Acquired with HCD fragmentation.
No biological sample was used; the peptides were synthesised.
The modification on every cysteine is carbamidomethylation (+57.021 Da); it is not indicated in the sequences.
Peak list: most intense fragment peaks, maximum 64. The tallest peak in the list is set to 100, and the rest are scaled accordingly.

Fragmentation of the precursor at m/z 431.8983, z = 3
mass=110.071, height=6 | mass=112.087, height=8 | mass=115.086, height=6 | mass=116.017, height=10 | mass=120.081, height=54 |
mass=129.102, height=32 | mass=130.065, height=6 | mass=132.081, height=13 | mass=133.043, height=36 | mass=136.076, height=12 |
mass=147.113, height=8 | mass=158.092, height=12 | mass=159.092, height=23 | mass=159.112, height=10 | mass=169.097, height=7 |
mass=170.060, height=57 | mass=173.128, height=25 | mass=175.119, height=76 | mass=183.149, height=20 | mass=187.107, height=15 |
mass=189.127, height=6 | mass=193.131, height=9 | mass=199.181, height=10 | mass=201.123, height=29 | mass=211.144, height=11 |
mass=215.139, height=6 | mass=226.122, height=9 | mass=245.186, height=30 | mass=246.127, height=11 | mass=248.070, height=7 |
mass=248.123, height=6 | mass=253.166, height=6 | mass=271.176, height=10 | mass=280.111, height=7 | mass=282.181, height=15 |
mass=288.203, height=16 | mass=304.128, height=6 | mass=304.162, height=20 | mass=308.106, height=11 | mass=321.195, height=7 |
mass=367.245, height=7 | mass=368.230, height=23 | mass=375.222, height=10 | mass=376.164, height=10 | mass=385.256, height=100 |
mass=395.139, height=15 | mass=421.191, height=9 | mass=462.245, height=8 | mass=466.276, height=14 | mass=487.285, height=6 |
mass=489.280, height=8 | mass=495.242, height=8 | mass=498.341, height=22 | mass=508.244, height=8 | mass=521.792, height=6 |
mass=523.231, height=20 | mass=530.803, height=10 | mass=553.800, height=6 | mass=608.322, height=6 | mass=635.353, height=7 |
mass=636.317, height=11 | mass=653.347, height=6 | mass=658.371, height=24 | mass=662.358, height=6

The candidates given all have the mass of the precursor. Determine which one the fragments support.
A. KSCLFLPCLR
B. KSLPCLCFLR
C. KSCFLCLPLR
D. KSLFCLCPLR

Answer: C

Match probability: 99%
Labelled peaks: y1 at 175.119; y2 at 288.203; y3 at 385.256; y3 2+ at 193.131; y4 at 498.341; y5 at 658.371; b3 at 376.164; b4 at 523.231; b5 at 636.317; y1-NH3 at 158.092; y2-NH3 at 271.176; y3-H2O at 367.245; y3-NH3 at 368.230; a5 at 608.322; SCF internal at 395.139; CFL internal at 421.191; imm(R-NH3) at 112.087; imm(F) at 120.081; imm(C(cam)) at 133.043